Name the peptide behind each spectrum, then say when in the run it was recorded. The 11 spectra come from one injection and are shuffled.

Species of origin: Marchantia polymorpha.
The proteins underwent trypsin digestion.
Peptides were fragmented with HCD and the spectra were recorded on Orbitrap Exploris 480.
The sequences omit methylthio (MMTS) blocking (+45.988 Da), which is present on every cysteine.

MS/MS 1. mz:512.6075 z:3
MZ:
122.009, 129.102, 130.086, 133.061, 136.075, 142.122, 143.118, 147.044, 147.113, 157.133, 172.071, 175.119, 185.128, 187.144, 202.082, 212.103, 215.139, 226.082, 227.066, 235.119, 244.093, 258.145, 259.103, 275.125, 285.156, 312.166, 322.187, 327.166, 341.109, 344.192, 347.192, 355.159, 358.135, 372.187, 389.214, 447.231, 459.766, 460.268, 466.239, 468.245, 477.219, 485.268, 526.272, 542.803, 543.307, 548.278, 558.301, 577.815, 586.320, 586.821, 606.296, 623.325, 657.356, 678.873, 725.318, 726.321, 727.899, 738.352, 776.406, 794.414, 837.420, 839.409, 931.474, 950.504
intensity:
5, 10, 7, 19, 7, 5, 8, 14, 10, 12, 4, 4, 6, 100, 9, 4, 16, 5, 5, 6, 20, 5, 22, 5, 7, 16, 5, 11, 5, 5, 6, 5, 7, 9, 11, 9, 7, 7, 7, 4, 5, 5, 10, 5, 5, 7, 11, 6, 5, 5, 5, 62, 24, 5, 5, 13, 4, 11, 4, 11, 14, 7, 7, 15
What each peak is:
m/z 129.102: y1-18
m/z 130.086: y1-17
m/z 147.113: y1
m/z 172.071: internal NG
m/z 187.144: a2
m/z 202.082: internal SN
m/z 215.139: b2
m/z 235.119: internal PH
m/z 258.145: y2-17
m/z 259.103: internal SNG
m/z 285.156: internal NGL
m/z 312.166: y5^2
m/z 372.187: y3-17
m/z 389.214: y3
m/z 477.219: internal PHNQ
m/z 526.272: y4
m/z 586.320: b6
m/z 606.296: y5-17
m/z 623.325: y5
m/z 738.352: y6
m/z 837.420: y7
m/z 950.504: y8
Proposed peptide: TLSNGLLVDPHNQK
Assignment confidence: 99%
RT: 52.8 min

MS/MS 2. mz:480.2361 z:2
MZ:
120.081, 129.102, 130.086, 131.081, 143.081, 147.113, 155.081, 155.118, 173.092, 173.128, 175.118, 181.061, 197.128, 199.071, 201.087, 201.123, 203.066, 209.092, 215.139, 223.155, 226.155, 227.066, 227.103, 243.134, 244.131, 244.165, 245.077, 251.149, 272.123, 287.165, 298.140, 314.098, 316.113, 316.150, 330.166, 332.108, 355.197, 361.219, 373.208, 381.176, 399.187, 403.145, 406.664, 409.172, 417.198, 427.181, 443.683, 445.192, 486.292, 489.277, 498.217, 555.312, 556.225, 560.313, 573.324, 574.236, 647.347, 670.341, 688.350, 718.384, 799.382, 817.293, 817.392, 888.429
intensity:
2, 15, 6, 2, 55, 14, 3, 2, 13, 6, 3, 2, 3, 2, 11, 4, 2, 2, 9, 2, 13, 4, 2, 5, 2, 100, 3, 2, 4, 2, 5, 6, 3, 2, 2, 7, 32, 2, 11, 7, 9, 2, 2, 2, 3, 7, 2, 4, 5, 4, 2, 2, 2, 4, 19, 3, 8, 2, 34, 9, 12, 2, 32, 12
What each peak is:
m/z 129.102: y1-18
m/z 130.086: y1-17
m/z 143.081: b2
m/z 147.113: y1
m/z 173.092: internal AE-28
m/z 173.128: internal SI-28
m/z 201.087: internal AE
m/z 201.123: internal SI
m/z 203.066: internal DS
m/z 209.092: internal EP-18
m/z 215.139: internal IE-28
m/z 226.155: y2-18
m/z 227.066: internal ED-18
m/z 227.103: internal EP
m/z 243.134: internal IE
m/z 244.131: a3
m/z 244.165: y2
m/z 245.077: internal ED
m/z 272.123: b3
m/z 287.165: y5^2
m/z 298.140: internal DSI-18
m/z 314.098: internal EDS-18
m/z 316.113: internal AED
m/z 316.150: internal DSI
m/z 330.166: internal SIE
m/z 332.108: internal EDS
m/z 355.197: y3-18
m/z 373.208: y3
m/z 403.145: internal AEDS
m/z 445.192: internal EDSI
m/z 486.292: y4
m/z 555.312: y5-18
m/z 573.324: y5
m/z 670.341: y6-18
m/z 688.350: y6
m/z 799.382: y7-18
m/z 817.392: y7
m/z 888.429: y8
Proposed peptide: AAEDSIEPK
Assignment confidence: 99%
RT: 29.3 min

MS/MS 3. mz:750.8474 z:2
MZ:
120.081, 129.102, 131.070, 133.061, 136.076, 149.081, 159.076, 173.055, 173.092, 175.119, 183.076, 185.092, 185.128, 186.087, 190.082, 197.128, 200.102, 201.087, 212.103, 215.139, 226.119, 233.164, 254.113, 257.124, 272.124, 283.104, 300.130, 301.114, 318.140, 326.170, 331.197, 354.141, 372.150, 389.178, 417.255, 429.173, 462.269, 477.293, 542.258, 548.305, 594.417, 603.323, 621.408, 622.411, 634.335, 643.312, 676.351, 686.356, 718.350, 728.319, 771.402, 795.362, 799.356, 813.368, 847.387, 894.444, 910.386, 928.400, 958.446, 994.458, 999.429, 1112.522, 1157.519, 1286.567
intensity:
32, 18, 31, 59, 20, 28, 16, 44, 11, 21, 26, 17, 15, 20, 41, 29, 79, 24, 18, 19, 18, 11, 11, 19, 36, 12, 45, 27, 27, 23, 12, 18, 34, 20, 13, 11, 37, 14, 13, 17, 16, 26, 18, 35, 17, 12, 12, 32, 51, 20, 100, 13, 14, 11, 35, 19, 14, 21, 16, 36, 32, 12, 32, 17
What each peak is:
m/z 120.081: F immonium
m/z 136.076: Y immonium
m/z 175.119: y1
m/z 197.128: b2-18
m/z 215.139: b2
m/z 326.170: b3-18
m/z 603.323: y5
m/z 718.350: y6
m/z 847.387: y7
m/z 994.458: y8
m/z 1157.519: y9
m/z 1286.567: y10
Proposed peptide: LTEYFEDVNNTR
Assignment confidence: 99%
RT: 69.8 min

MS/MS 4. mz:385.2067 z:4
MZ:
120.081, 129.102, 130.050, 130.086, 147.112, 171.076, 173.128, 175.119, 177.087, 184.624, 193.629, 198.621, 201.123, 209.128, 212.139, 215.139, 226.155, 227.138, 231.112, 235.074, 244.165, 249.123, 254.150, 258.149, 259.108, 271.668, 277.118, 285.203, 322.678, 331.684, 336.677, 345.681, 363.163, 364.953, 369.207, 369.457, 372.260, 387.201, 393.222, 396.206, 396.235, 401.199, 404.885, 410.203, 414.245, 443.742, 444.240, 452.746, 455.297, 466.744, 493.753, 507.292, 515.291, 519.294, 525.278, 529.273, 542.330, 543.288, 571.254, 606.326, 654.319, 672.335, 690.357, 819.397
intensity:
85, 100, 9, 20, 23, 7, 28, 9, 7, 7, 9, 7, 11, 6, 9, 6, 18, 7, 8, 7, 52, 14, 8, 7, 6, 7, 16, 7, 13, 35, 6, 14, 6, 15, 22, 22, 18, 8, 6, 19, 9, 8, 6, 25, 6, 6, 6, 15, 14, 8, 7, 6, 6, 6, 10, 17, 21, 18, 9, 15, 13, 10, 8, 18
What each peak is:
m/z 120.081: F immonium
m/z 129.102: y1-18
m/z 130.086: y1-17
m/z 147.112: y1
m/z 173.128: internal LS-28
m/z 198.621: b3-18^2
m/z 201.123: internal LS
m/z 226.155: y2-18
m/z 227.138: y2-17
m/z 235.074: internal SM[Oxidation]
m/z 244.165: y2
m/z 249.123: internal EF-28
m/z 259.108: internal EF-18
m/z 277.118: internal EF
m/z 285.203: b2
m/z 336.677: b5-18^2
m/z 345.681: b5^2
m/z 369.207: p-64^4
m/z 369.457: p-64^4 iso1
m/z 372.260: y3
m/z 396.235: b3-18
m/z 401.199: b6-18^2
m/z 410.203: b6^2
m/z 414.245: b3
m/z 455.297: y4-64
m/z 466.744: b7^2
m/z 515.291: a4
m/z 519.294: y4
m/z 525.278: b4-18
m/z 542.330: y5-64
m/z 543.288: b4
m/z 606.326: y5
m/z 690.357: b5
m/z 819.397: b6
Proposed peptide: RKEEFELSM[Oxidation]KPK
Assignment confidence: 99%
RT: 25.4 min

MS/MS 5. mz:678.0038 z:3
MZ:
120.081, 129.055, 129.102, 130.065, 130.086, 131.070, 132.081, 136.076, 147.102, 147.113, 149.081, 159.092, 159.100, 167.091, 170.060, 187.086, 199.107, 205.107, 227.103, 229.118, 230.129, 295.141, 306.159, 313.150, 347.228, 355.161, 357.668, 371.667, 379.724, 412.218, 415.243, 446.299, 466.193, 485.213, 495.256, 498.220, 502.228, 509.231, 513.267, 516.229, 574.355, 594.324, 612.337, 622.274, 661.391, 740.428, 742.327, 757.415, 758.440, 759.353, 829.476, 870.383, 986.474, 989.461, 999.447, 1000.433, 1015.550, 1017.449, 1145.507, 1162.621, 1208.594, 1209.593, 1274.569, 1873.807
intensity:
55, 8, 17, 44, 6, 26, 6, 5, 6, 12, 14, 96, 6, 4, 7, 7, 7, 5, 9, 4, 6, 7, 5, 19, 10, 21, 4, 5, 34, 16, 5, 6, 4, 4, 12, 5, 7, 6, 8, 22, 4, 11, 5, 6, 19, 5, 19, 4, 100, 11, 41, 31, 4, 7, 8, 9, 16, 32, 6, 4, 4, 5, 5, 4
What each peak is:
m/z 120.081: F immonium
m/z 129.102: y1-18
m/z 130.086: y1-17
m/z 147.113: y1
m/z 159.092: W immonium
m/z 199.107: internal EP-28
m/z 227.103: internal EP
m/z 295.141: internal PSQ-18
m/z 313.150: internal PSQ
m/z 347.228: y3
m/z 355.161: internal PEQ
m/z 371.667: b6^2
m/z 379.724: y7^2
m/z 412.218: internal PSQV
m/z 415.243: y8^2
m/z 446.299: y4
m/z 498.220: b4-18
m/z 502.228: internal PEQF
m/z 509.231: b8^2
m/z 513.267: internal PSQVT
m/z 516.229: b4
m/z 574.355: y5
m/z 612.337: internal PSQVTV
m/z 661.391: y6
m/z 740.428: y7-18
m/z 742.327: b6
m/z 758.440: y7
m/z 829.476: y8
m/z 870.383: b7
m/z 989.461: a8
m/z 999.447: b8-18
m/z 1000.433: b8-17
m/z 1015.550: y9
m/z 1017.449: b8
m/z 1162.621: y10
m/z 1274.569: b10
Proposed peptide: KEEEPEQFWAPSQVTVK
Assignment confidence: 99%
RT: 74.4 min

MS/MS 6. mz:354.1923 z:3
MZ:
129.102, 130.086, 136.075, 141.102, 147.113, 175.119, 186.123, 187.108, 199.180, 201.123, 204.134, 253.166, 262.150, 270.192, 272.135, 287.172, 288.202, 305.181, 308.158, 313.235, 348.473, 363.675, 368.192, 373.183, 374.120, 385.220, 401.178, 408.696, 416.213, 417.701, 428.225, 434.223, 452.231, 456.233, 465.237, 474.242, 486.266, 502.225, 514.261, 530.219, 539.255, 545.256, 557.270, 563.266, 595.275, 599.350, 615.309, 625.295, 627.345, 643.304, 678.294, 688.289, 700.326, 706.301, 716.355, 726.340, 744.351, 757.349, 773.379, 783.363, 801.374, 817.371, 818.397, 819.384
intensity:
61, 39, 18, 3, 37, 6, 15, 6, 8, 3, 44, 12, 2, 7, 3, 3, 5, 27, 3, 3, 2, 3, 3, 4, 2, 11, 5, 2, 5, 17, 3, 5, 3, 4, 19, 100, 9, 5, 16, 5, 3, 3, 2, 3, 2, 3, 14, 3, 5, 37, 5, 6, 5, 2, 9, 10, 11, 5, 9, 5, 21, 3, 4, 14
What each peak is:
m/z 129.102: y1-18
m/z 130.086: y1-17
m/z 147.113: y1
m/z 186.123: y2-18
m/z 187.108: y2-17
m/z 199.180: a2
m/z 204.134: y2
m/z 270.192: internal LR
m/z 272.135: internal RD
m/z 287.172: y3-18
m/z 305.181: y3
m/z 374.120: internal DEE
m/z 385.220: internal LRD
m/z 401.178: internal RDE
m/z 408.696: y7-18^2
m/z 416.213: y4-18
m/z 417.701: y7^2
m/z 434.223: y4
m/z 465.237: y8-18^2
m/z 474.242: y8^2
m/z 514.261: internal LRDE
m/z 530.219: internal RDEE
m/z 545.256: y5-18
m/z 563.266: y5
m/z 599.350: a5
m/z 627.345: b5
m/z 678.294: y6
m/z 817.371: y7-17
Proposed peptide: ILRDEETGK
Assignment confidence: 99%
RT: 18.2 min

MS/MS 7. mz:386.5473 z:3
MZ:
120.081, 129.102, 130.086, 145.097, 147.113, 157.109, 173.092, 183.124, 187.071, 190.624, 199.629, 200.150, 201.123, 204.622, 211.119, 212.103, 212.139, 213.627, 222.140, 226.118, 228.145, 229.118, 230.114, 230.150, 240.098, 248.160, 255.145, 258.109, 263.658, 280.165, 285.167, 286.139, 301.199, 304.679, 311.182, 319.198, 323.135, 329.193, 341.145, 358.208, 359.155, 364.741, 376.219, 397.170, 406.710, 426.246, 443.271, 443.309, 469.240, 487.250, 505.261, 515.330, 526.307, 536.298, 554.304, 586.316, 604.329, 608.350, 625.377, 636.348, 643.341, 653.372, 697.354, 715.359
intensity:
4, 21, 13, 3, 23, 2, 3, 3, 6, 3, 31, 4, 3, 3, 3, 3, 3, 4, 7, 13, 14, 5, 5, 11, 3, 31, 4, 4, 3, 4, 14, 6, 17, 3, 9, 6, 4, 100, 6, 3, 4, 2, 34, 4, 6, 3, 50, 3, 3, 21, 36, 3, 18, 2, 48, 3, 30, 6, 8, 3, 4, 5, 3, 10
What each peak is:
m/z 129.102: y1-18
m/z 130.086: y1-17
m/z 145.097: internal AT-28
m/z 147.113: y1
m/z 173.092: internal AT
m/z 187.071: internal EG
m/z 200.150: a2
m/z 201.123: internal VE-28
m/z 204.622: b4-18^2
m/z 211.119: b2-17
m/z 212.103: internal GAT-18
m/z 213.627: b4^2
m/z 226.118: internal PQ
m/z 228.145: b2
m/z 229.118: internal VE
m/z 230.114: internal GAT
m/z 230.150: y2-18
m/z 240.098: internal EGA-18
m/z 248.160: y2
m/z 258.109: internal EGA
m/z 286.139: internal VEG
m/z 301.199: a3
m/z 311.182: b3-18
m/z 319.198: y3
m/z 329.193: b3
m/z 358.208: y4-18
m/z 359.155: internal EGAT
m/z 376.219: y4
m/z 406.710: y8-17^2
m/z 426.246: b4
m/z 487.250: y5-18
m/z 505.261: y5
m/z 526.307: a5
m/z 536.298: b5-18
m/z 554.304: b5
m/z 586.316: y6-18
m/z 604.329: y6
m/z 625.377: a6
m/z 636.348: b6-17
m/z 653.372: b6
m/z 715.359: y7-17
Proposed peptide: RATPQVEGATK
Assignment confidence: 99%
RT: 17.0 min

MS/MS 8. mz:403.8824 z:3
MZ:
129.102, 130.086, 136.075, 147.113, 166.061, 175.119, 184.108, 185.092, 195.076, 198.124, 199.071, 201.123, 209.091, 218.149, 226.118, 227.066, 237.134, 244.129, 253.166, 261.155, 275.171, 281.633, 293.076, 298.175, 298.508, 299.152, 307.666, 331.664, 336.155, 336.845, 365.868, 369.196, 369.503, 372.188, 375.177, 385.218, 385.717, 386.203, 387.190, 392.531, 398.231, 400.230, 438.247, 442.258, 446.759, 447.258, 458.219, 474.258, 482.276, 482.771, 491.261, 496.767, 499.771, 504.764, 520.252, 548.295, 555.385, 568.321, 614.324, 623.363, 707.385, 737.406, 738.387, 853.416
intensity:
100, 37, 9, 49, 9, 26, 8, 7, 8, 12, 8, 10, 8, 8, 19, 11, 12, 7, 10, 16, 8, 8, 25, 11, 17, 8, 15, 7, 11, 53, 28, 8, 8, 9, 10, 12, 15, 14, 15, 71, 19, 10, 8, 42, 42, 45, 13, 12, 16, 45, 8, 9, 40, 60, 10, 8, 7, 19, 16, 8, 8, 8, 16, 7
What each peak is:
m/z 129.102: y1-18
m/z 130.086: y1-17
m/z 147.113: y1
m/z 184.108: a2
m/z 195.076: b2-17
m/z 244.129: y2-17
m/z 261.155: y2
m/z 299.152: y5-17^2
m/z 307.666: y5^2
m/z 365.868: y9^3
m/z 372.188: y3-17
m/z 385.218: internal DLR
m/z 385.717: y6^2
m/z 442.258: y7^2
m/z 491.261: y8-17^2
m/z 499.771: y8^2
m/z 548.295: y9^2
m/z 614.324: y5
m/z 707.385: internal PDLRPQ
Proposed peptide: NPDLRPQQNK
Assignment confidence: 99%
RT: 20.5 min

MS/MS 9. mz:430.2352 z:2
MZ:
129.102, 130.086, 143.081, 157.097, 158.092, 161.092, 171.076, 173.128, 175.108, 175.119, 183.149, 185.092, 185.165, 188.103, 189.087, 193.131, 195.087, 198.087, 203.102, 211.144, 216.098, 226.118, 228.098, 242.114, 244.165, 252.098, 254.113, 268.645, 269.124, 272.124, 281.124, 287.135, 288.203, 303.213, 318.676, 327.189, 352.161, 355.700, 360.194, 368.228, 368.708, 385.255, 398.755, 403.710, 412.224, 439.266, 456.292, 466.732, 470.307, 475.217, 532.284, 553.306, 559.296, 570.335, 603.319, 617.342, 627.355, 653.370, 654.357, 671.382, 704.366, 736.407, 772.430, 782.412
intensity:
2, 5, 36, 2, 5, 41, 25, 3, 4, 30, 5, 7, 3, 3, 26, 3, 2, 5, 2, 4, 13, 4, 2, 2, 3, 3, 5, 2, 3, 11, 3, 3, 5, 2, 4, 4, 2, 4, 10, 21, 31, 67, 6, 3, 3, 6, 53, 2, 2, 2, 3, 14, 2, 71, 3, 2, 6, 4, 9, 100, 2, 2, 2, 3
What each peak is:
m/z 158.092: y1-17
m/z 161.092: a2
m/z 171.076: b2-18
m/z 175.108: internal TT-28
m/z 175.119: y1
m/z 183.149: internal PI-28
m/z 185.092: internal TT-18
m/z 188.103: internal TN-28
m/z 189.087: b2
m/z 198.087: internal TN-18
m/z 203.102: internal TT
m/z 211.144: internal PI
m/z 216.098: internal TN
m/z 269.124: internal TNA-18
m/z 272.124: b3-18
m/z 287.135: internal TNA
m/z 288.203: y2
m/z 327.189: y6-18^2
m/z 368.228: y3-17
m/z 385.255: y3
m/z 439.266: y4-17
m/z 456.292: y4
m/z 475.217: b5
m/z 553.306: y5-17
m/z 570.335: y5
m/z 653.370: y6-18
m/z 654.357: y6-17
m/z 671.382: y6
m/z 772.430: y7
Proposed peptide: STTNAPIR
Assignment confidence: 99%
RT: 19.8 min

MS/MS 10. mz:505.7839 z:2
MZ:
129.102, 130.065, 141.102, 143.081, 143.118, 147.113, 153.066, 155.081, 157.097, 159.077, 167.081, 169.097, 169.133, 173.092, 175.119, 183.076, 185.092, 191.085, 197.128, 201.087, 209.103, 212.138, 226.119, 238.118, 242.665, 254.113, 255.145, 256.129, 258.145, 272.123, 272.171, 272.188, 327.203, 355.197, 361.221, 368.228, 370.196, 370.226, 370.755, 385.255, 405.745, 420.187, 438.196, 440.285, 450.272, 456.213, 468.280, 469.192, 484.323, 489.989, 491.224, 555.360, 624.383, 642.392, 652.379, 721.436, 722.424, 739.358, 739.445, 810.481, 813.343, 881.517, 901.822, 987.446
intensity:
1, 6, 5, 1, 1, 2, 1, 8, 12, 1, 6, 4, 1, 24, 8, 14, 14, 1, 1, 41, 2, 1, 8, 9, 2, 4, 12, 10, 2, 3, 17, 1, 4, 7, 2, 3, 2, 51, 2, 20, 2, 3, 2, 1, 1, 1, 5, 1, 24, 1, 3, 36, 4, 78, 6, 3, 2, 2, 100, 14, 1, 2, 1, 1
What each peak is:
m/z 141.102: internal AP-28
m/z 143.081: internal AA
m/z 157.097: internal PS-28
m/z 159.077: internal SA
m/z 167.081: internal PS-18
m/z 169.097: internal AP
m/z 173.092: a2
m/z 175.119: y1
m/z 183.076: b2-18
m/z 185.092: internal PS
m/z 201.087: b2
m/z 238.118: internal APS-18
m/z 254.113: b3-18
m/z 255.145: y2-17
m/z 256.129: internal APS
m/z 258.145: internal SAV
m/z 272.123: b3
m/z 272.171: y2
m/z 355.197: internal PSAV
m/z 361.221: y7-18^2
m/z 368.228: y3-17
m/z 370.226: y7^2
m/z 385.255: y3
m/z 405.745: y8^2
m/z 438.196: b5-18
m/z 456.213: b5
m/z 468.280: internal PSAVL
m/z 484.323: y4
m/z 555.360: y5
m/z 624.383: y6-18
m/z 642.392: y6
m/z 721.436: y7-18
m/z 722.424: y7-17
m/z 739.445: y7
m/z 810.481: y8
m/z 881.517: y9
Proposed peptide: EAAPSAVLPR
Assignment confidence: 99%
RT: 49.6 min

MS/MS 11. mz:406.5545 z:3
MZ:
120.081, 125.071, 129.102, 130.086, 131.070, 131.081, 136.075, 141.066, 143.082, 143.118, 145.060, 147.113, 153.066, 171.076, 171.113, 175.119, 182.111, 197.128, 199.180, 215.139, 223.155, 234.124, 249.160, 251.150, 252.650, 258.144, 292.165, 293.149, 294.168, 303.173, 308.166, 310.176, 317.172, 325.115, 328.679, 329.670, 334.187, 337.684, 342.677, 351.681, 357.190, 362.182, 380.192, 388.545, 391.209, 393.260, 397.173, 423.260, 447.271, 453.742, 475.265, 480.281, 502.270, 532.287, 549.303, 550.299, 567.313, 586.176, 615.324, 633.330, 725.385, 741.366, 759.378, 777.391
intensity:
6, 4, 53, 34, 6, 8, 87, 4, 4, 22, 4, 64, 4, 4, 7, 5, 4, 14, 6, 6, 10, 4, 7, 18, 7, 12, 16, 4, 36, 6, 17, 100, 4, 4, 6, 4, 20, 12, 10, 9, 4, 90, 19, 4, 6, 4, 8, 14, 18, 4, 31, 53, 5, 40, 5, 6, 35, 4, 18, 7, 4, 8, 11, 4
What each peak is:
m/z 129.102: y1-18
m/z 130.086: y1-17
m/z 136.075: Y immonium
m/z 143.118: internal LG-28
m/z 145.060: internal SG
m/z 147.113: y1
m/z 171.113: internal LG
m/z 215.139: a2
m/z 223.155: internal LH-28
m/z 251.150: internal LH
m/z 258.144: internal SGI
m/z 292.165: y2-18
m/z 293.149: y2-17
m/z 310.176: y2
m/z 317.172: b6-18^2
m/z 362.182: b3-18
m/z 380.192: b3
m/z 423.260: y3
m/z 475.265: b4-18
m/z 480.281: y4
m/z 532.287: b5-18
m/z 549.303: y5-18
m/z 550.299: b5
m/z 567.313: y5
m/z 633.330: b6-18
m/z 725.385: y7
m/z 777.391: b8-18
Proposed peptide: ELHLGTSGIYK
Assignment confidence: 99%
RT: 56.7 min